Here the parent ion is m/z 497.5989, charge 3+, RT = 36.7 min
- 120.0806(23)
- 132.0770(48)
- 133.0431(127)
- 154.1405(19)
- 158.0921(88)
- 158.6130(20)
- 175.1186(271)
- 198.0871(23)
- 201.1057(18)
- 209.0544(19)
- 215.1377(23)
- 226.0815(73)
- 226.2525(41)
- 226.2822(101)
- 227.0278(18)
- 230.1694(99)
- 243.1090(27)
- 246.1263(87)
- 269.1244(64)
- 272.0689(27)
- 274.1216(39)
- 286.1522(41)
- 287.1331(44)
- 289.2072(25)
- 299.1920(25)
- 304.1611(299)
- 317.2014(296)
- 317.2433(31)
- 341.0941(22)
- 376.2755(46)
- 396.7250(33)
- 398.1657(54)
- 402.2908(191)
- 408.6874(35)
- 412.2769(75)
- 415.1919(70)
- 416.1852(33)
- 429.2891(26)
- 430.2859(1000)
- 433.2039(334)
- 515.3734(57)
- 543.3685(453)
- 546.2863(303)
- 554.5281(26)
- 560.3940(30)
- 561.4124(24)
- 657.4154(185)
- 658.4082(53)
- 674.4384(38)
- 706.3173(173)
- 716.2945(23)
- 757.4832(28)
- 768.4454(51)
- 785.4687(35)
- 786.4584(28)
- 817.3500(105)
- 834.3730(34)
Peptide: [+229.1629]-SLLNQC[+57.0215]IEER
How sure: secure
PTMs: a TMT 6/10/11-plex tag on the N-terminus and carbamidomethylation on C6; Molecular formula: C59[13C]4H108N17[15N]O21S; Intensity explained: 81%; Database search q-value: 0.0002; From protein: Target of EGR1 protein 1 (TOE1, Q96GM8); Protein positions: 75-84; Taxon: Homo sapiens; Observed mass: 1489.775 Da; Order not shown by the fragments: none
Interpreted peaks: 175.1186 (y1) | 304.1611 (y2) | 433.2039 (y3) | 546.2863 (y4) | 706.3173 (y5) | 834.3730 (y6) | 317.2014 (b1) | 430.2859 (b2) | 543.3685 (b3) | 657.4154 (b4) | 785.4687 (b5) | 158.0921 (y1-NH3) | 286.1522 (y2-H2O) | 287.1331 (y2-NH3) | 415.1919 (y3-H2O) | 817.3500 (y6-NH3) | 408.6874 (y6-H2O²⁺) | 412.2769 (b2-H2O) | 768.4454 (b5-NH3) | 289.2072 (a1) | 402.2908 (a2) | 515.3734 (a3) | 243.1090 (int(NQ)) | 246.1263 (int(C[+57.0215]I-CO)) | 274.1216 (int(C[+57.0215]I)) | 133.0431 (imm C(cam)) | 230.1694 (whole tag)

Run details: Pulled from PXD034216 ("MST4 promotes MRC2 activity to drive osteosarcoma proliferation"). Species of origin: Homo sapiens. Sample details: strain: SaOS-2; material: osteosarcoma cells; tmt mix: MST4 overexpression and empty vector control, three replicates each. Protease: trypsin. The mass spectrometer used was Orbitrap Fusion, with HCD as the fragmentation method.